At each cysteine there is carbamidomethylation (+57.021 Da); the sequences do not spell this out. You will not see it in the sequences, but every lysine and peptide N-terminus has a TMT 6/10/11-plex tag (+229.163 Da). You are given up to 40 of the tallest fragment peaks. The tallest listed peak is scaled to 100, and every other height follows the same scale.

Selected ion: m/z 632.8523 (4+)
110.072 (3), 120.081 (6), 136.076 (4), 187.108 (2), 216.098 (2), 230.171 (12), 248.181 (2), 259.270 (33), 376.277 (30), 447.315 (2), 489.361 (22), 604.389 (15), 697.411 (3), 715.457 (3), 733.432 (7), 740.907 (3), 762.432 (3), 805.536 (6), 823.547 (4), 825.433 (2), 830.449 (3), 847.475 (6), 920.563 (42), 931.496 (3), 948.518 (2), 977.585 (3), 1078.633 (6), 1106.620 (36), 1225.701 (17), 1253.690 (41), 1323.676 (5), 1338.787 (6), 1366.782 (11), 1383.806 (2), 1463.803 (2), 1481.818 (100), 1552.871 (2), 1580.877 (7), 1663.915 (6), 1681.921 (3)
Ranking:
1. AFKN(+0.98)GEFIDVTNEDLK (confidence 98%)
Chemical formula: C106[13C]12H185N22[15N]3O35 | Theoretical neutral mass: 2527.3779 Da | Mass error: +0.9 ppm | Bonds covered: 13 of 15 | Protein match: Alkyl hydroperoxide reductase C (ahpC, P80239) | Position in protein: 15-30 | Precursor neutral mass: 2527.380 Da | Residues whose order the peaks leave open: A1-K3
Labelled peaks:
  376.277 y1 +K
  489.361 y2 +L
  604.389 y3 +D
  733.432 y4 +E
  847.475 y5 +N
  948.518 y6 +T
  805.536 b3 +AFK
  920.563 b4 +N(+0.98)
  977.585 b5 +G
  1106.620 b6 +E
  1253.690 b7 +F
  1366.782 b8 +I
  1481.818 b9 +D
  1580.877 b10 +V
  1681.921 b11 +T
  830.449 y5-NH3
  931.496 y6-NH3
  1463.803 b9-H2O
  1663.915 b11-H2O
  1078.633 a6
  1225.701 a7
  1338.787 a8
  216.098 internal TN
  120.081 immonium F
  230.171 intact tag

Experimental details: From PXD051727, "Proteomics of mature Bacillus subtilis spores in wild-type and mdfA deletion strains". The specimen is from Bacillus subtilis PY79. Digestion was done with trypsin. MS/MS acquired on Orbitrap Fusion.